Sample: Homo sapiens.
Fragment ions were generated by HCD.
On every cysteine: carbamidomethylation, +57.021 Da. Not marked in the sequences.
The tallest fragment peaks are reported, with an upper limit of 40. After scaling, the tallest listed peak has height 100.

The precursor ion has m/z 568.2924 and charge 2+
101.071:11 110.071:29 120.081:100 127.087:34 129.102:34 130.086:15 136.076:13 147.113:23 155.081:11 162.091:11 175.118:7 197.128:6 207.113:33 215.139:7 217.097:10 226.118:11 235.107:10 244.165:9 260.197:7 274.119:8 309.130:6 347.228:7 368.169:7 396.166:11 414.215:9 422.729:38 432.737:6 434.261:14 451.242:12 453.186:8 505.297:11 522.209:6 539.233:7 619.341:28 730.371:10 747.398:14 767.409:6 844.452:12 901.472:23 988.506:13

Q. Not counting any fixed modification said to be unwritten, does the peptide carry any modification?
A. Negative.

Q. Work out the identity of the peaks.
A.
147.113: y1
260.197: y2
347.228: y3
434.261: y4
505.297: y5
619.341: y6
747.398: y7
844.452: y8
422.729: y8^2
901.472: y9
451.242: y9^2
988.506: y10
235.107: b2
129.102: y1-18
130.086: y1-17
730.371: y7-17
414.215: y8-17^2
217.097: b2-18
274.119: b3-18
207.113: a2
127.087: internal GP-28
155.081: internal GP
226.118: internal PQ
101.071: imm(Q)
120.081: imm(F)

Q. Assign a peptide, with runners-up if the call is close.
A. FSGPQNASSLK
Probability correct: 99%